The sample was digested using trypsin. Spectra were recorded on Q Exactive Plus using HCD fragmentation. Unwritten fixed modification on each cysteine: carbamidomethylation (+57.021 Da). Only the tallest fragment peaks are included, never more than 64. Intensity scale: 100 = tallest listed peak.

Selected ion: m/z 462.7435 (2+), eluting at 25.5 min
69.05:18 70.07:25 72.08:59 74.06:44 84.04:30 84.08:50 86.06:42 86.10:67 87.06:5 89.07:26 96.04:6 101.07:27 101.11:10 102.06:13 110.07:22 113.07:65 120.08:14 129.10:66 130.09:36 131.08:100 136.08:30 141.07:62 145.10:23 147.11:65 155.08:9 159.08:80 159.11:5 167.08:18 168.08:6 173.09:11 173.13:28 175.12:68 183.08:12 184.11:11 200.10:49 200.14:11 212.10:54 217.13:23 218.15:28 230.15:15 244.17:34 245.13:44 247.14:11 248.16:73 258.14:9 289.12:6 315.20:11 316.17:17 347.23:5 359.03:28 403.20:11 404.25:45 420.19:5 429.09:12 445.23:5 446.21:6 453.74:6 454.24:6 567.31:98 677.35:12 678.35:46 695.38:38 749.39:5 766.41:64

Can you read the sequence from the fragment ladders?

The precursor ion (m/z 462.7435, charge 2+) has a neutral mass of 923.472 Da.

The y-ion series, read from the C-terminus, with a start of 19.018 (water plus a proton):
y1 147.11: +128.09 = K
y2 248.16: +101.05 = T
y3 347.23: +99.07 = V
y4 404.25: +57.02 = G
y5 567.31: +163.06 = Y
y6 695.38: +128.07 = Q
y7 766.41: +71.03 = A
Mass difference, last y ion to MH+: 158.07 = a mass that would fit A + S, or G + T

Sequence with mass gaps: [158.07]AQYGVTK.

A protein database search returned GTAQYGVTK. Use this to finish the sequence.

GT weighs 158.069, for the gap of 158.07.
The whole peptide comes to 923.471 Da, against 923.472 measured.

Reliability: confident
Ion assignments: 72.08 -> V immonium | 74.06 -> T immonium | 84.04 -> Q-17 immonium | 84.08 -> K-17 immonium | 101.07 -> Q immonium | 101.11 -> K immonium | 129.10 -> y1-18 | 130.09 -> y1-17 | 131.08 -> a2 | 136.08 -> Y immonium | 141.07 -> b2-18 | 145.10 -> internal TA-28 | 147.11 -> y1 | 155.08 -> internal TA-18 | 159.08 -> b2 | 173.09 -> internal TA | 200.10 -> internal AQ | 212.10 -> b3-18 | 230.15 -> y2-18 | 248.16 -> y2 | 258.14 -> internal GVT | 347.23 -> y3 | 404.25 -> y4 | 420.19 -> internal AQYG | 453.74 -> precursor-18^2 | 454.24 -> precursor-18^2 isotope | 567.31 -> y5 | 678.35 -> y6-17 | 695.38 -> y6 | 749.39 -> y7-17 | 766.41 -> y7